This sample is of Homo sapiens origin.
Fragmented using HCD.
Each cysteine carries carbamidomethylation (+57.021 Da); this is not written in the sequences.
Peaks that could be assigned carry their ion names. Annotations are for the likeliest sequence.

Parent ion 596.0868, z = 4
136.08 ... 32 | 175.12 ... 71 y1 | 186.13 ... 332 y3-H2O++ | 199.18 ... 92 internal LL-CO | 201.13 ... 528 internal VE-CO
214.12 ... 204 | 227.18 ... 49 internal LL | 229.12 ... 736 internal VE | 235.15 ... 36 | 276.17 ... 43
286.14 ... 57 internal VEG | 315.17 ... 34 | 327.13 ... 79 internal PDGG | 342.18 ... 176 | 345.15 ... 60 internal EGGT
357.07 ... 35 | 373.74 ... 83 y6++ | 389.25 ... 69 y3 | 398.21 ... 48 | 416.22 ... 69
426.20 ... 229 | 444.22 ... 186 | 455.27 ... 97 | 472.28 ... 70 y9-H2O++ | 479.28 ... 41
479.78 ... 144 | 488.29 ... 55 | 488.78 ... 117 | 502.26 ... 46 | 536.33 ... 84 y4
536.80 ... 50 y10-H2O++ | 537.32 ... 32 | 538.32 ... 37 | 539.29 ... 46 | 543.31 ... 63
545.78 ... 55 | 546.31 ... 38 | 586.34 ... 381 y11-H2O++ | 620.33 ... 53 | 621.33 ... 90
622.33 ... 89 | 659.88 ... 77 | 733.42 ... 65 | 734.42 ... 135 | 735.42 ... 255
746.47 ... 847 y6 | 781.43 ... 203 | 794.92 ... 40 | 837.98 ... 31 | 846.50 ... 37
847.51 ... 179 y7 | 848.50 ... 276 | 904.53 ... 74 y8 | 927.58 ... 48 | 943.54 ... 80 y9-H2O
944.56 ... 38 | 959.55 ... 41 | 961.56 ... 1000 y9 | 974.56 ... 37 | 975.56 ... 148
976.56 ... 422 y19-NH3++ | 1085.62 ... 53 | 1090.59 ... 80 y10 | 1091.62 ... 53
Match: VIEALLVPDGGKVEGGTPLFTLR (0.85)
Calculated mass: 2380.3366 Da
Precursor mass error: -7.8 ppm
Intensity explained: 60%
Taxon: Homo sapiens
Order taken from the database: V1-V13, P18-L19, T21-L22